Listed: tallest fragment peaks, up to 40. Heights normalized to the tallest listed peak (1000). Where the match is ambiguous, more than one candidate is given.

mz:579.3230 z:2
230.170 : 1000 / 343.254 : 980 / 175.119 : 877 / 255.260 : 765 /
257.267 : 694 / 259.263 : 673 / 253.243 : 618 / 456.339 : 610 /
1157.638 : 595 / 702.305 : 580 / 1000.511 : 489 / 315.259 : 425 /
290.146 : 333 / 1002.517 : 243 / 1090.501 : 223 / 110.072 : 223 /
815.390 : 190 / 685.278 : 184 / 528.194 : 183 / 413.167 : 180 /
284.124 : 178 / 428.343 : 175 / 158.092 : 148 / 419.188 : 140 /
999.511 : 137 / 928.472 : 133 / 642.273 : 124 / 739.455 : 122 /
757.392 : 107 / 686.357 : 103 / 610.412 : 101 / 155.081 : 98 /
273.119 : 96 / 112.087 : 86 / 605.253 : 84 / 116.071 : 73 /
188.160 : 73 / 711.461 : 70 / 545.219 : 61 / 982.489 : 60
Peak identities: 175.12 y1, 290.15 y2, 419.19 y3, 605.25 y5, 702.31 y6, 815.39 y7, 343.25 b1, 456.34 b2, 610.41 b4, 739.46 b5, 158.09 y1-17, 273.12 y2-17, 685.28 y6-17, 315.26 a1, 428.34 a2, 711.46 a5, 1157.64 p, 155.08 internal PG, 284.12 internal PGE, 413.17 internal PGEE, 528.19 internal PGEED, 112.09 imm(R-17), 230.17 tag ion
Best match: [TMT6plex]-LIPGEEDR
Probability correct: 99%
Theoretical neutral mass: 1156.6291 Da; Intensity explained: 61%; Source protein: Low-temperature-induced 65 kDa protein (KIW84_012911, A0A9D5BIT4); Observed mass: 1156.631 Da; Stretches of unproven order: none

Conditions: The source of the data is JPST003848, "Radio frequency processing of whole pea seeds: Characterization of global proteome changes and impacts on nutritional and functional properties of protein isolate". Sample from Lathyrus oleraceus subsp. oleraceus. The peptides result from digestion with trypsin. The instrument was Q Exactive.